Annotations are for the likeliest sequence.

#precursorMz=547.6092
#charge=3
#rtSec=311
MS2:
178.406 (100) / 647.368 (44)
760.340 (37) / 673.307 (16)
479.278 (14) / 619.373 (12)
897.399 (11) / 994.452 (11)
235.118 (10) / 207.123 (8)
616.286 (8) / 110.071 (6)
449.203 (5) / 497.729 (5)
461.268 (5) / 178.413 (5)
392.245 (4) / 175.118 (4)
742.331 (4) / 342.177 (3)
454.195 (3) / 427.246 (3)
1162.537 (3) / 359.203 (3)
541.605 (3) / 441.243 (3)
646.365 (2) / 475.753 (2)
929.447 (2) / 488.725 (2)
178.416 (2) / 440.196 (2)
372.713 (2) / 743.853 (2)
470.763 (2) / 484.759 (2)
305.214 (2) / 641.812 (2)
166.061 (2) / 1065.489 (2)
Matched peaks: b4 at 647.368; y7 at 760.340; y6 at 673.307; b2 at 479.278; a4 at 619.373; y8 at 897.399; y9 at 994.452; int(PH) at 235.118; int(PH-CO) at 207.123; y5 at 616.286; immonium H at 110.071; y8++ at 449.203; y9++ at 497.729; b2-H2O at 461.268; b1 at 392.245; y1 at 175.118; y7-H2O at 742.331; y3-NH3 at 342.177; y11 at 1162.537; y3 at 359.203; precursor-H2O+++ at 541.605; b6++ at 441.243; b7-H2O++ at 475.753; y9-H2O++ at 488.725; y8-H2O++ at 440.196; b7++ at 484.759; whole tag at 305.214; b10++ at 641.812; y10 at 1065.489
ID: [+304.2071]-SSPAPHSGPC[+57.0215]PSR
Posterior probability: 0.99
Modified residues: a TMTpro tag on the N-terminus and carbamidomethylation on C10 | Formula: C62[13C]7H110N20[15N]2O22S | Intensity explained: 65% | Bonds covered: 10 of 12 | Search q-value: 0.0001 | Protein match: Proline-rich protein 5 (PRR5, P85299) | Residues: 309-321 | Species: Homo sapiens | Observed mass: 1639.806 Da | Order not fixed by the main ion series: P9-C10, P11-S12

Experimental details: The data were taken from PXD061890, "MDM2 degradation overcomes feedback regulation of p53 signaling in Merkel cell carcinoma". The sample analysed here came from Homo sapiens. Peptides were generated by digestion with trypsin. Which instrument and fragmentation? Orbitrap Fusion Lumos and HCD.